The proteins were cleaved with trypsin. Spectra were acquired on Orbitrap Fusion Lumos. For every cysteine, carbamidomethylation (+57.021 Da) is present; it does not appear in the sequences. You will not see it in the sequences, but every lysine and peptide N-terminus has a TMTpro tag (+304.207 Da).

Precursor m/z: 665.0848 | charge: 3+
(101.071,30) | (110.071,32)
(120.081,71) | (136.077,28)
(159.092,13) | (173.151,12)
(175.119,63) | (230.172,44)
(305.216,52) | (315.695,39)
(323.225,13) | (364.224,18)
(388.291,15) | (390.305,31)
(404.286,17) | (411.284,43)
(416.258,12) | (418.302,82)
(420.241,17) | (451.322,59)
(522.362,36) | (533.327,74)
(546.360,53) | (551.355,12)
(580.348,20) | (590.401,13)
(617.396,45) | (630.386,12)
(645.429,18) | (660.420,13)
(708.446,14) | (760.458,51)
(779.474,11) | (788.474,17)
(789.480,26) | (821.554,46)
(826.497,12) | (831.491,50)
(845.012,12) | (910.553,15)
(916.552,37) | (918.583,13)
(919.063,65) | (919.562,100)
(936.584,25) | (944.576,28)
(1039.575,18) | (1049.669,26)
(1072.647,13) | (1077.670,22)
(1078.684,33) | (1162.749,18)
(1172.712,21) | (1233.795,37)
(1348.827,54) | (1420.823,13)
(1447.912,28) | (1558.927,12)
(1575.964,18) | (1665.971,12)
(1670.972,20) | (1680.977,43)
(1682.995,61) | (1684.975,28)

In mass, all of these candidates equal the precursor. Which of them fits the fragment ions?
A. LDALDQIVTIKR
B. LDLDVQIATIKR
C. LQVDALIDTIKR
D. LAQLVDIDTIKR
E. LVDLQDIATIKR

C = LQVDALIDTIKR.

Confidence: secure, 99%
Explained peaks:
  919.562 y5-NH3
  418.302 b1
  175.119 y1
  1348.827 y9
  546.360 b2
  305.216 whole tag
  760.458 b4
  831.491 b5
  821.554 y4
  617.396 y8^2
  411.284 y4^2
  1233.795 y8
  390.305 a1
  101.071 imm. Q
  1447.912 y10
  944.576 b6
  1049.669 y6
  936.584 y5
  1172.712 b8
  1575.964 y11
  645.429 b3
  1162.749 y7
  788.474 y11^2
  918.583 y5-H2O
  590.401 y2-NH3
  1558.927 y11-NH3
  779.474 y11-H2O^2